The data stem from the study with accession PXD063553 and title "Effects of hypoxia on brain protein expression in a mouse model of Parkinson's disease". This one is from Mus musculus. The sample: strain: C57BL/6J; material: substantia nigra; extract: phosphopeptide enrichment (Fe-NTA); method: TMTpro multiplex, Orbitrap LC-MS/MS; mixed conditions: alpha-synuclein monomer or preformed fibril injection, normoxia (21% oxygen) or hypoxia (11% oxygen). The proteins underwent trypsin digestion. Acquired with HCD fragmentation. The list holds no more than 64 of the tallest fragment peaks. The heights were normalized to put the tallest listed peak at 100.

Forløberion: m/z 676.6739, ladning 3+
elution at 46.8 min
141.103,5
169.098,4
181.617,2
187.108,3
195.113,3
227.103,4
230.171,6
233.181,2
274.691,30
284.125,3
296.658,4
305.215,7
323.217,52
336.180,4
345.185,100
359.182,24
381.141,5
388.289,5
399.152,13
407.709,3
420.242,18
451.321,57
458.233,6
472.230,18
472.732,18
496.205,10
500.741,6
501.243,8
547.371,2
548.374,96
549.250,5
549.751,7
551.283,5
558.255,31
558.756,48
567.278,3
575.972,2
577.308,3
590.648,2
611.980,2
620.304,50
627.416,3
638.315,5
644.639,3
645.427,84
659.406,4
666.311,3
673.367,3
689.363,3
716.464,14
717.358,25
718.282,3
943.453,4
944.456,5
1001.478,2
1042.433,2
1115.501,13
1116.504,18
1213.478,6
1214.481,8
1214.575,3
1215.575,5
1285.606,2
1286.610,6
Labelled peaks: y2 548.374, y3 645.427, y1 451.321, y3^2 323.217, b3-H3PO4 620.304, y2^2 274.691, b4-H3PO4 717.358, b1 420.242, y4 716.464, internal PEGD 399.152, b8-H3PO4 1115.501, internal PPEGD 496.205, b8 iso1 1214.481, whole tag 305.215, b8 1213.478, internal AP-CO 141.103, b2 551.283, b6-H3PO4 iso1 944.456, internal AP 169.098, b6-H3PO4 943.453, internal PE 227.103, internal PEG 284.125, y3-H2O 627.416, b9-H3PO4 1214.575, internal PP 195.113, b3 718.282, b10-H3PO4 1285.606
Leading candidate: (+304.21)-DMS(+79.97)PPEGDVAPPK(+304.21) (99%)
Molecular formula: C73[13C]14H141N16[15N]4O30PS
Calculated mass: 2026.9932 Da
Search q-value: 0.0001
Source protein: Capping protein inhibiting regulator of actin like (Cracdl, E9Q3M9)
Protein's organism: Mus musculus
Observed mass: 2027.000 Da
Residues whose order the peaks leave open: P4-D8